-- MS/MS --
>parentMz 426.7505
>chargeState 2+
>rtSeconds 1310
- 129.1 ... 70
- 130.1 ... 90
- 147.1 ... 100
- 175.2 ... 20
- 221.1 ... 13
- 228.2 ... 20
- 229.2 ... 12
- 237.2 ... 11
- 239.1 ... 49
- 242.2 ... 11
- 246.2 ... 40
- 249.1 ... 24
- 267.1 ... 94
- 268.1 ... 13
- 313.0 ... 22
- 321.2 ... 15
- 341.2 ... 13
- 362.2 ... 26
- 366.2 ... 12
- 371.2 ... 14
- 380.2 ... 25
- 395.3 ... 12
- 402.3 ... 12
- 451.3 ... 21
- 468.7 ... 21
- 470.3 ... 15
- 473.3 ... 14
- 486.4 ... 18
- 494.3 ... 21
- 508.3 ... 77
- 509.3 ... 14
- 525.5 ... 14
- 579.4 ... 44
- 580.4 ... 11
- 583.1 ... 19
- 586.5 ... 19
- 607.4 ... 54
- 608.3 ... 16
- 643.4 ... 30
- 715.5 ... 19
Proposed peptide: HEIAGVVK
Posterior probability: 99%
Not ruled out: none
Modifications: none | Molecular formula: C38H65N11O11 | Theoretical neutral mass: 851.4865 Da | Precursor error: -0.1 ppm | Share of listed intensity explained: 69% | Bonds covered: 7 of 7 | Source protein: 5-methyltetrahydropteroyltriglutamate--homocysteine methyltransferase (metE, A0R6Q9) | Residues: 480-487 | Measured neutral mass: 851.486 Da | Order not fixed by the main ion series: none
Fragment annotation: y1-H2O at 129.1 | y1-NH3 at 130.1 | y1 at 147.1 | y2-H2O at 228.2 | y5++ at 237.2 | a2 at 239.1 | y2 at 246.2 | b2-H2O at 249.1 | b2 at 267.1 | b3-H2O at 362.2 | b3 at 380.2 | y4 at 402.3 | b4 at 451.3 | y5 at 473.3 | b5 at 508.3 | b5 isotope at 509.3 | y6 at 586.5 | b6 at 607.4 | b6 isotope at 608.3 | y7 at 715.5

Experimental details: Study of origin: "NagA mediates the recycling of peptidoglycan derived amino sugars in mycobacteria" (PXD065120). Source species: Mycolicibacterium smegmatis. Conditions of this sample: material: whole cells; medium: Middlebrook 7H9; time: mid-exponential phase (OD600 0.8); genotype: nagA deletion mutant. Digestion was done with trypsin. The mass spectrometer used for acquisition was Orbitrap Fusion. Fragment m/z values are accurate only to about 0.5.